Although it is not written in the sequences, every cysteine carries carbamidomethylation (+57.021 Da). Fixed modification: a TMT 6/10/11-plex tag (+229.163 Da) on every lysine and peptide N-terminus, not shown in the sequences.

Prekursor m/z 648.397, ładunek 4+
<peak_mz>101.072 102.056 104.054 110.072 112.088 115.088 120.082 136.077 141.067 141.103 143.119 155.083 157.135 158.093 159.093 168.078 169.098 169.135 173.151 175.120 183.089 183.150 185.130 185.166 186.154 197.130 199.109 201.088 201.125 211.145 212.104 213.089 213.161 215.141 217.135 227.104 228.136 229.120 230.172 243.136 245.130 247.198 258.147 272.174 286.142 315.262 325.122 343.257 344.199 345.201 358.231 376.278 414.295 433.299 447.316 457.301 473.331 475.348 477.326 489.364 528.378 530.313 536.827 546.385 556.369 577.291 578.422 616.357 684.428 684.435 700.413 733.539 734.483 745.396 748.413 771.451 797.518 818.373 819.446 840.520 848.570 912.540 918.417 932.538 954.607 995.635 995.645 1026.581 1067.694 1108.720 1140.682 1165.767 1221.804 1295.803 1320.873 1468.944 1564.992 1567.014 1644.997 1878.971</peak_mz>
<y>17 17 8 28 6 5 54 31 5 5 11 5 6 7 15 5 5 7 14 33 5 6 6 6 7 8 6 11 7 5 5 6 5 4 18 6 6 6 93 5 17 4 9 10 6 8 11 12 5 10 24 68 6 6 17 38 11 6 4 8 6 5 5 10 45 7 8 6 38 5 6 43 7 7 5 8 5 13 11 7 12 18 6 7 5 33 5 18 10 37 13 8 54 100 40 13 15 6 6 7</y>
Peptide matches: {"QVVQLDNPFVLLFDKK": 0.99}
Molecular formula: C114[13C]12H203N24[15N]3O30
Explained intensity: 46%
Bond coverage: 14 of 15
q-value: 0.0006
Species: Cupriavidus necator
Neutral mass: 2589.559 Da
Fragment assignments:
Imm-Q	101.072
Imm-F	120.082
intact tag	230.172
int. PFV	344.199
b1+	358.231
y1+	376.278
b2+	457.301
a3+	528.378
b3+	556.369
b4+	684.428
y2+	733.539
b5+	797.518
y3+	848.570
b6+	912.540
y4+	995.635
b7+	1026.581
y5+	1108.720
y6+	1221.804
y7+	1320.873
y9+	1564.992

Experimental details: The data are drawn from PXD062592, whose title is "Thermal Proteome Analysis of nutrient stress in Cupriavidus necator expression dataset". The analysed material came from Cupriavidus necator H16. Sample conditions: strain: H16; material: cells. Peptides were produced with trypsin as the protease. The peptides were measured on Q Exactive. Processing: isotope clusters collapsed and converted to charge 1; other peaks left as measured.